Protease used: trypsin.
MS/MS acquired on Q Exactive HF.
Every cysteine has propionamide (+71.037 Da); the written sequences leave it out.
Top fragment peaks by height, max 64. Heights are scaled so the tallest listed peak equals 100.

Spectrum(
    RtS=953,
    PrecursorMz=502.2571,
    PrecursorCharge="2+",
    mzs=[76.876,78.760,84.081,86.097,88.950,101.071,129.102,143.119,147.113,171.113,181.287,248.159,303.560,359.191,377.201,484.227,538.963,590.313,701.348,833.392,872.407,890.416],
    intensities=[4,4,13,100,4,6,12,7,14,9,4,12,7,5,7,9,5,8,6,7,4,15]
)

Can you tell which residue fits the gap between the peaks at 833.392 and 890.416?
It works out to 57.024, which fits glycine (G) (residue mass 57.021).

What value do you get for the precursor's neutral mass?
Multiplying (m/z − 1.00728) by 2 gives a neutral mass of 1002.500 Da.

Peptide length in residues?
Residues: 9.

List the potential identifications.
1. LGDQNVETK [99%]

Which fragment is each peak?
147.113 y(1)
248.159 y(2)
377.201 y(3)
590.313 y(5)
833.392 y(7)
890.416 y(8)
171.113 b(2)
129.102 y(1)-H2O
359.191 y(3)-H2O
701.348 y(6)-NH3
872.407 y(8)-H2O
143.119 a(2)
84.081 Imm-K-NH3
86.097 Imm-L/I
101.071 Imm-Q